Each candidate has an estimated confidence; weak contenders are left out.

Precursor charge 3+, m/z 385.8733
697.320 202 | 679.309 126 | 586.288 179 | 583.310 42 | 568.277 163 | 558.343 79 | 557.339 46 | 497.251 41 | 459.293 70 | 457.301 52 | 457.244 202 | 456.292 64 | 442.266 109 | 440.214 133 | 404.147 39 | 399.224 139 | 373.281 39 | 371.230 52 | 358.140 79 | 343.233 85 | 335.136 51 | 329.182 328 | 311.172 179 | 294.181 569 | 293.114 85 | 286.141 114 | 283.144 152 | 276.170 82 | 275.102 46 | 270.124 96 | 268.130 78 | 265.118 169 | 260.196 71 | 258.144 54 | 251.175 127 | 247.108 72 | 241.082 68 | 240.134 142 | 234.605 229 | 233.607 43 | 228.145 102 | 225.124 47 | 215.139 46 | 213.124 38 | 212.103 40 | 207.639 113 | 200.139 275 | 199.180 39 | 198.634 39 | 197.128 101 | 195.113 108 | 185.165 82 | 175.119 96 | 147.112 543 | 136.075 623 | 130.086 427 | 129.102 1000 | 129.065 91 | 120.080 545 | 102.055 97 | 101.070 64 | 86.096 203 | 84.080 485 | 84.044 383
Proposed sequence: AKELQEYFK (near certain, 99%)
Chemical formula: C54H82N12O16; Error: +0.8 ppm; Cleavages seen: 7 of 8; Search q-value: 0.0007; Protein match: Light-harvesting complex-like protein ohp2 (KIW84_065149, A0A9D5A721); Position in protein: 128-136; Species: Pisum sativum; Precursor neutral mass: 1154.598 Da; Order taken from the database: A1-K2
Fragment ions: 84.044: immonium E-H2O, 84.080: immonium K-NH3, 86.096: immonium L/I, 101.070: immonium Q, 102.055: immonium E, 120.080: immonium F, 129.102: y1-H2O, 130.086: y1-NH3, 136.075: immonium Y, 147.112: y1, 200.139: b2, 213.124: b4-NH3 2+, 240.134: internal KE-H2O, 258.144: internal KE, 265.118: internal EY-CO, 275.102: internal EY-H2O, 276.170: y2-H2O, 293.114: internal EY, 294.181: y2, 311.172: b3-H2O, 329.182: b3, 371.230: internal KEL, 440.214: y3-NH3, 442.266: b4, 457.244: y3, 568.277: y4-H2O, 586.288: y4, 697.320: y5-NH3

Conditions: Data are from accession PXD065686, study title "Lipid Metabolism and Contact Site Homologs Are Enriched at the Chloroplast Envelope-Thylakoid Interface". Sample: Lathyrus oleraceus. Recorded for this sample: material: chloroplast membrane fraction; extract: sucrose gradient membrane fraction, in-gel tryptic digest. The proteins underwent trypsin digestion. MS instrument: Orbitrap Eclipse.